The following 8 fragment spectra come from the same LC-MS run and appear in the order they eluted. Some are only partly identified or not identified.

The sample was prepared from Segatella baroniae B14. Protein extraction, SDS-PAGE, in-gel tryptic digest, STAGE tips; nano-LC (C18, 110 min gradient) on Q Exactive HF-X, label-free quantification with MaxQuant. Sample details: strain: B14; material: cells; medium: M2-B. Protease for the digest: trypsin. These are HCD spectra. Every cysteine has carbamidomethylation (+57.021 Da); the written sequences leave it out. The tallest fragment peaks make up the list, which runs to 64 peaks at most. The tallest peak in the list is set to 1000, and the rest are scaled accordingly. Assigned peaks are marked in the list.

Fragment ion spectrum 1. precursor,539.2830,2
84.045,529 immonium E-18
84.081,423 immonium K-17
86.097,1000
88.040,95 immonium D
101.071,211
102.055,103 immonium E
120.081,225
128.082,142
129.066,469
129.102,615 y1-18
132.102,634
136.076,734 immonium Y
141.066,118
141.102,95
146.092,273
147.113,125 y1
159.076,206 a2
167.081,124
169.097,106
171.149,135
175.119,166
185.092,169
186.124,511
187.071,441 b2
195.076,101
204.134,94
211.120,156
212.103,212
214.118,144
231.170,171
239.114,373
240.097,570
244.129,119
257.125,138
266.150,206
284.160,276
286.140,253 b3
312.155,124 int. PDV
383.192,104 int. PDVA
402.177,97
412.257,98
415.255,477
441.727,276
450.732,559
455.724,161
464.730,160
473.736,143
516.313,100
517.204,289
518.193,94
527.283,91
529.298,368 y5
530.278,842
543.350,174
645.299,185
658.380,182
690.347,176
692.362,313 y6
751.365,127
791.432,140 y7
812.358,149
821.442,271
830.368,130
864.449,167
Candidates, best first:
1) GEVVYPDVAK selected as M+1 75%
2) none of these 25%

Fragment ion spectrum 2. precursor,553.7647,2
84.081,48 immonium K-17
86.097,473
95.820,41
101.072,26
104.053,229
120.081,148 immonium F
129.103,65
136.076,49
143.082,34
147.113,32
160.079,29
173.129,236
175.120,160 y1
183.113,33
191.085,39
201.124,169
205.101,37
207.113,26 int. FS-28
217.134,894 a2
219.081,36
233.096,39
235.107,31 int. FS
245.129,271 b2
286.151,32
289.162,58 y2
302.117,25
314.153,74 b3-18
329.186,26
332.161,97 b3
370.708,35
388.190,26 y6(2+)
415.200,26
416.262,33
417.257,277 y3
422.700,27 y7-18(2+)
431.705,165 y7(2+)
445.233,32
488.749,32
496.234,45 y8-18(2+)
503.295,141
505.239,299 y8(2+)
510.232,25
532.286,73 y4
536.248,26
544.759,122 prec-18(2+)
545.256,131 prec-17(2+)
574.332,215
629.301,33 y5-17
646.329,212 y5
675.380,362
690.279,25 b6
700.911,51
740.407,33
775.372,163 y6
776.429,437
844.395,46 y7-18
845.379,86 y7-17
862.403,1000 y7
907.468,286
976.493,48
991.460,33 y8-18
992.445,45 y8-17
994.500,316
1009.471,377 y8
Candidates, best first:
1) PFSENDKNR 99%
Mods: none; Elemental formula: C46H71N15O17; Matched intensity: 57%; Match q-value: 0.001; Species: Segatella baroniae; Cleavage: one end was not made by the enzyme

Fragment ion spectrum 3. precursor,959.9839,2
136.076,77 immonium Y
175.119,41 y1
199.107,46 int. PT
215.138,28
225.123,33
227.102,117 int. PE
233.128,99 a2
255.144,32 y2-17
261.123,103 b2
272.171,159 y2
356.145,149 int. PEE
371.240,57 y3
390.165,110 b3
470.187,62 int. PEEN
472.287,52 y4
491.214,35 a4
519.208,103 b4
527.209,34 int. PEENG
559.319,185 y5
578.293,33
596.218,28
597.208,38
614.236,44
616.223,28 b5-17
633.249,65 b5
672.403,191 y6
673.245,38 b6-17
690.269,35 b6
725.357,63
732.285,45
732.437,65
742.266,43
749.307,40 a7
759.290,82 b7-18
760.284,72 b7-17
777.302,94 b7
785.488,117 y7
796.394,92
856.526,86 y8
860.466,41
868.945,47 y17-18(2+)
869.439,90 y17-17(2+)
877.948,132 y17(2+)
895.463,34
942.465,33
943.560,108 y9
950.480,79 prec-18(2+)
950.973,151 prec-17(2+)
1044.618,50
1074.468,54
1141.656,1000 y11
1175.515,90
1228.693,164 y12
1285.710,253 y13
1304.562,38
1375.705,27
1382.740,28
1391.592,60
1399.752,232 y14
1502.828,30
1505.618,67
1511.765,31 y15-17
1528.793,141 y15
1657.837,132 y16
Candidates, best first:
1) YPEENGSPTSAILSTVPR selected as M+1 99%
Mods: none; Elemental formula: C83H132N22O30; Matched intensity: 82%; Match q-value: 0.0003; Species: Segatella baroniae

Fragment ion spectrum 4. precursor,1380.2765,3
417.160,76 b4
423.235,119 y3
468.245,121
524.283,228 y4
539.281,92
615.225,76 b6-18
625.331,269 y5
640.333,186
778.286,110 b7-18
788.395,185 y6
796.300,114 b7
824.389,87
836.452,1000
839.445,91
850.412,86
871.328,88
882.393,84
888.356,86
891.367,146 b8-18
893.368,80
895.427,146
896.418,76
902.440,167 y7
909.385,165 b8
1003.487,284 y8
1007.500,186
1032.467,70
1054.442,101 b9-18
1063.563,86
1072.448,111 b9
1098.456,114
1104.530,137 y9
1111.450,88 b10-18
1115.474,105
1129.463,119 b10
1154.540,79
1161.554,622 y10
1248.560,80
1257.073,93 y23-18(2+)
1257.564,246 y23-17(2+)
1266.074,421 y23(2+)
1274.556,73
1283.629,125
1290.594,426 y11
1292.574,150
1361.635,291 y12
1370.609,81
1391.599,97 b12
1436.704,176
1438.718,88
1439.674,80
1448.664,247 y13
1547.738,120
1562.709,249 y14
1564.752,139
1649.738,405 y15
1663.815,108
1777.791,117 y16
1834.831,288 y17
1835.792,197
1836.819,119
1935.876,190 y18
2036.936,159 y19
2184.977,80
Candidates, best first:
1) SEAESEYLYGYVSEPYSFTTGQSNSAEGTTNYTTFTR selected as M+1 99%
Mods: none; Elemental formula: C181H257N43O69; Matched intensity: 59%; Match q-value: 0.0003; Species: Segatella baroniae

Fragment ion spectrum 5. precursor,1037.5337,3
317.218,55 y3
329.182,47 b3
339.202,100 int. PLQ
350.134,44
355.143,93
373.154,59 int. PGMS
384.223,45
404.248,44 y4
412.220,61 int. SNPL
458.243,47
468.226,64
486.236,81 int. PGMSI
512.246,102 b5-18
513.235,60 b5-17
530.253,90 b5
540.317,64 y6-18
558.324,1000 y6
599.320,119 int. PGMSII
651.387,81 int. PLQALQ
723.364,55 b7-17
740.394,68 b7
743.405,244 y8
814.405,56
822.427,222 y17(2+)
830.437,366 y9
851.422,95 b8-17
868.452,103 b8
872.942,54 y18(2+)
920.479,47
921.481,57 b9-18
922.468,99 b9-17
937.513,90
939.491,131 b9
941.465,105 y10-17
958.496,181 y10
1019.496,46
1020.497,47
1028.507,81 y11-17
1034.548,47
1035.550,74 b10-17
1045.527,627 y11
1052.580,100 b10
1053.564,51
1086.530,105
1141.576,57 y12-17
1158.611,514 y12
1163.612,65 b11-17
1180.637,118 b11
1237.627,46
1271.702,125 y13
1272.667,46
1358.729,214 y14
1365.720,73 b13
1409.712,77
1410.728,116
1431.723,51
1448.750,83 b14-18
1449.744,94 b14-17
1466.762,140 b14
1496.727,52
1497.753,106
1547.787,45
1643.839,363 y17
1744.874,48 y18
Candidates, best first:
1) LNTSNPLQALQGQTPGMSIISQSGQPGSGLK selected as M+1 99%
Mods: none; Elemental formula: C131H221N39O46S; Matched intensity: 83%; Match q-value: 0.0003; Species: Segatella baroniae

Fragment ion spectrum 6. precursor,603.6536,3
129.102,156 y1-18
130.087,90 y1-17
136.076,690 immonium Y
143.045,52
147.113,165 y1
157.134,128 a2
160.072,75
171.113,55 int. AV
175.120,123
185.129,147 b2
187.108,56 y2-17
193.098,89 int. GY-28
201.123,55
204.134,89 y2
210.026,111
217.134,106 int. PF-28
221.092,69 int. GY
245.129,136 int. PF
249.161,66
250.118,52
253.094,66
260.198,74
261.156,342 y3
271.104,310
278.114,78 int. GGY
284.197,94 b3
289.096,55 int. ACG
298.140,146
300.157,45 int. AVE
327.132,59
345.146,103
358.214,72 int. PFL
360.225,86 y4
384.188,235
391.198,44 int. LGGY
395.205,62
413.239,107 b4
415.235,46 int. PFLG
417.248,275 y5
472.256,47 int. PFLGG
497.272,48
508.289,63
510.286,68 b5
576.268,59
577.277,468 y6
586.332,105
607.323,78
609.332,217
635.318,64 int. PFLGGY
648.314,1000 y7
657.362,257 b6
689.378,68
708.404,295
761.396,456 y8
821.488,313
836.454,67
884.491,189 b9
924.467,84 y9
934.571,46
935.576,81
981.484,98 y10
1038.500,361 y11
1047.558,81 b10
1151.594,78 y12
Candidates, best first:
1) IAVEPFLGGYLACGVGGK selected as M+1 99%
Mods: only the fixed ones; Elemental formula: C83H130N20O23S; Matched intensity: 68%; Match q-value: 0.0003; Species: Segatella baroniae

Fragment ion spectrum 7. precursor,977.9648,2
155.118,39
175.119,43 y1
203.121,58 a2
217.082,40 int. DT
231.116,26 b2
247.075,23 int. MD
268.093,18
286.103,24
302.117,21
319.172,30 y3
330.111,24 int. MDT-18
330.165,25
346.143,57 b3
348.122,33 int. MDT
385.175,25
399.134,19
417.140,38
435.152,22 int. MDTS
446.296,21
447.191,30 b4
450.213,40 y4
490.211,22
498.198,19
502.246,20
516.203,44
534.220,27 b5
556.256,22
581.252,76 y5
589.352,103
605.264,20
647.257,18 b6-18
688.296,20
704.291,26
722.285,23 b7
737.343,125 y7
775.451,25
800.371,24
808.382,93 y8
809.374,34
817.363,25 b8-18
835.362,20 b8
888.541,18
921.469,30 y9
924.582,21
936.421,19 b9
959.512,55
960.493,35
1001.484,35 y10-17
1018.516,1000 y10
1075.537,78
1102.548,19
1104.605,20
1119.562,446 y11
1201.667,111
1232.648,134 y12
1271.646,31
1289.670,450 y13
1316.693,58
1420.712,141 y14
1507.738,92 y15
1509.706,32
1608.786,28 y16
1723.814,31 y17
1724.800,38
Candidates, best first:
1) VMDTSMGLTPLAGVMMGSR selected as M+1 99%
Mods: none; Elemental formula: C80H140N22O26S4; Matched intensity: 74%; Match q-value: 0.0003; Species: Segatella baroniae

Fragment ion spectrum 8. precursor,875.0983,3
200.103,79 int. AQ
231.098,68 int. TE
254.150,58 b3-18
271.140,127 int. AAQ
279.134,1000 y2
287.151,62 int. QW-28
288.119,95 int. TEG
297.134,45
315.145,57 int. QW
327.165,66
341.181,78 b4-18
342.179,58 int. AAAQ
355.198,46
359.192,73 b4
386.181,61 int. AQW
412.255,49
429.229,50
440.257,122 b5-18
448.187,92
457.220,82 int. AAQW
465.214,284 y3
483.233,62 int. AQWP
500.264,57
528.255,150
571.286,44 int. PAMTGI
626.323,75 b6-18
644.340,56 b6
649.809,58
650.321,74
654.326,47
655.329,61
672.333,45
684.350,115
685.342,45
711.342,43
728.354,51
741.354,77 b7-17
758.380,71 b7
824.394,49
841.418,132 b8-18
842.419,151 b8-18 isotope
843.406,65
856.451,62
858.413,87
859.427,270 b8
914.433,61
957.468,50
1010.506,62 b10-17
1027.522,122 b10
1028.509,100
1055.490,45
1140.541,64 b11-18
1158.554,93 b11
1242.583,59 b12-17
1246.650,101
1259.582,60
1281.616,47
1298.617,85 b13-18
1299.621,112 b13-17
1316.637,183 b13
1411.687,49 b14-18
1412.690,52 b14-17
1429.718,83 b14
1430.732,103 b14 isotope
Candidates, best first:
1) TGLSVWNTPAMTGITEGVAAAQWPY selected as M+2 90%
Mods: none; Elemental formula: C119H177N29O36S; Matched intensity: 70%; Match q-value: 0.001; Species: Segatella baroniae